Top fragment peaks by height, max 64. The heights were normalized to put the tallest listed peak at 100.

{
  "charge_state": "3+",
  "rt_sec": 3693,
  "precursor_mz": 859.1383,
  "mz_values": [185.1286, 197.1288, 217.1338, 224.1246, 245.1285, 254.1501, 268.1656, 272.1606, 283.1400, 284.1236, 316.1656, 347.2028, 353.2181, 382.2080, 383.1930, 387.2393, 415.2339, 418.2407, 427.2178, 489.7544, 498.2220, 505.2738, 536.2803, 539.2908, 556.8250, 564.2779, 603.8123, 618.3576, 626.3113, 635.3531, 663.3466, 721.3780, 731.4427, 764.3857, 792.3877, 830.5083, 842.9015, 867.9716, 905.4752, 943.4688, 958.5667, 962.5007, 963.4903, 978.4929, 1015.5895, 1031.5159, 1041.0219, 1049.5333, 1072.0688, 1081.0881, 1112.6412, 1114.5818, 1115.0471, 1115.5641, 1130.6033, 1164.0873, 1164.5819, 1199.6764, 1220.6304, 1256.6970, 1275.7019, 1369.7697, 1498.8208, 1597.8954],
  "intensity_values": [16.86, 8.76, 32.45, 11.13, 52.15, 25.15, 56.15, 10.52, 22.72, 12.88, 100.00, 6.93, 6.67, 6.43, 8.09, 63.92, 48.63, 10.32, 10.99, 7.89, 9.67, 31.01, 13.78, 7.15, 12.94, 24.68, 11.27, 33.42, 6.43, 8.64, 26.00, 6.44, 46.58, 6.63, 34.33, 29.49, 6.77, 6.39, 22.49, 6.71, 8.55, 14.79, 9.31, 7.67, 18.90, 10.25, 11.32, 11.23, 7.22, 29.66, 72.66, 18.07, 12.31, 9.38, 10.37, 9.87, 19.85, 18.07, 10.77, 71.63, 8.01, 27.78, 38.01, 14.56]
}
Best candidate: FPAVPVTEHVEIGSPGQVLLSAATR
Reliability: 0.99
Chemical formula: C116H187N31O35 | Precursor error: +4.8 ppm | Bond coverage: 18 of 24 | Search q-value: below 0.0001
Assigned peaks:
ion	m/z
internal VP	197.1288
a2	217.1338
b2	245.1285
internal LSA-H2O	254.1501
internal PAV	268.1656
internal LSA	272.1606
internal PGQ	283.1400
b3	316.1656
y3	347.2028
internal PGQV	382.2080
a4	387.2393
b4	415.2339
y4	418.2407
internal PVTE	427.2178
b9++	489.7544
y5	505.2738
b10++	539.2908
y11++	556.8250
internal PVTEH	564.2779
b11++	603.8123
y6	618.3576
internal PVTEHV	663.3466
y7	731.4427
y8	830.5083
y17++	867.9716
y9	958.5667
y10	1015.5895
y21-H2O++	1072.0688
y21++	1081.0881
y11	1112.6412
y12	1199.6764
y13	1256.6970
y14	1369.7697
y15	1498.8208
y16	1597.8954

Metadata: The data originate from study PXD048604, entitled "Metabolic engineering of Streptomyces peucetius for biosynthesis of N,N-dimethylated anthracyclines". Material from Streptomyces peucetius subsp. caesius was analysed. The protease used was trypsin. The fragmentation method was HCD, and the measurements were made on Q Exactive HF.